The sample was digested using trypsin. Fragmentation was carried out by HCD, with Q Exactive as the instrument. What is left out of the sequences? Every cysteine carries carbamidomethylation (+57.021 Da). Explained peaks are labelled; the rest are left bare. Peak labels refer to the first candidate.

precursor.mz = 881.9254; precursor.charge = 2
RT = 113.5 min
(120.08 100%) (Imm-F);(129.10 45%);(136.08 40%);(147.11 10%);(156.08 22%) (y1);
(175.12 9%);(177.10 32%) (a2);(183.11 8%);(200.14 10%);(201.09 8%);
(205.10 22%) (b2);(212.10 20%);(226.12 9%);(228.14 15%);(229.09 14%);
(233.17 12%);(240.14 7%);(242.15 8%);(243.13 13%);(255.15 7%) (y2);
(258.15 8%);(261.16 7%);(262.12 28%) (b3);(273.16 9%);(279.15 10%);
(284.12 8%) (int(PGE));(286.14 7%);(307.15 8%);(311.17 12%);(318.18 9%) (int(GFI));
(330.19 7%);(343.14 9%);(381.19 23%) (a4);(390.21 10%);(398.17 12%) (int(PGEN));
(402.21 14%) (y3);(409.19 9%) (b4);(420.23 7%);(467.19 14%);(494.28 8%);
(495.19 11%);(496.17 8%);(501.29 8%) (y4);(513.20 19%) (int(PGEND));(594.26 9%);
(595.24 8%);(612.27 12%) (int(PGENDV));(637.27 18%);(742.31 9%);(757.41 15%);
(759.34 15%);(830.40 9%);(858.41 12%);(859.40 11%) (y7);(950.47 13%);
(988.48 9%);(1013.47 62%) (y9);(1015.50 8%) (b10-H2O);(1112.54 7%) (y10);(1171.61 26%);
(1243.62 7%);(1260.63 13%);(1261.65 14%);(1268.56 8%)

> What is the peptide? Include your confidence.
#1 GFGFIEVPGENDVFVH - almost certain, 99%

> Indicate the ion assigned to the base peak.
The ion at m/z 120.08 is Imm-F, corresponding to the immonium ion of phenylalanine.